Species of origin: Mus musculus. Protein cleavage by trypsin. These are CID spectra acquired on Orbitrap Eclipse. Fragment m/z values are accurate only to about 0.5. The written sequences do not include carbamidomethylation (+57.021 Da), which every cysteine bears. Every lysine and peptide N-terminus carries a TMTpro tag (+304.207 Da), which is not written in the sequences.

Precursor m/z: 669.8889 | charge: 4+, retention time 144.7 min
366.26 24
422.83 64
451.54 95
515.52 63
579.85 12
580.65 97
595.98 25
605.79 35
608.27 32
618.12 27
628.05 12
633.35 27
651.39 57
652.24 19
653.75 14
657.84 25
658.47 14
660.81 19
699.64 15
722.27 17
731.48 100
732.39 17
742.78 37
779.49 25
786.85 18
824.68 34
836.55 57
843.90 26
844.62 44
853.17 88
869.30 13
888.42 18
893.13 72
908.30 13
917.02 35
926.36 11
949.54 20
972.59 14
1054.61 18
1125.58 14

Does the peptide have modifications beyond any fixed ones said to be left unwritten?
No.

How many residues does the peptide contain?
Residue count: 19.

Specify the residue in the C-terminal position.
K, lysine.

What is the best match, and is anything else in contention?
LEALLQGGEVEEVILQAEK (99%)

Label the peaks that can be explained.
451.54 [y1+], 580.65 [y2+], 651.39 [y3+], 779.49 [y4+], 824.68 [y12++], 853.17 [y13++], 917.02 [y14++], 844.62 [b5+], 972.59 [b6+], 608.27 [b9++], 657.84 [b10++], 836.55 [b13++], 893.13 [b14++], 949.54 [b15++], 633.35 [y3-H2O+], 731.48 [b4+ or y10++], 786.85 [b12++ or y11-H2O++], 652.24 [y3+ isotope]

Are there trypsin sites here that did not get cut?
None present.

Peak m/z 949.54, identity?
That peak, m/z 949.54, is b15++: the first 15 residues (LEALLQGGEVEEVIL), charge 2+.

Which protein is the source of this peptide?
NADH dehydrogenase [ubiquinone] 1 alpha subcomplex subunit 5 (Ndufa5, Q9CPP6), residues 68 to 86.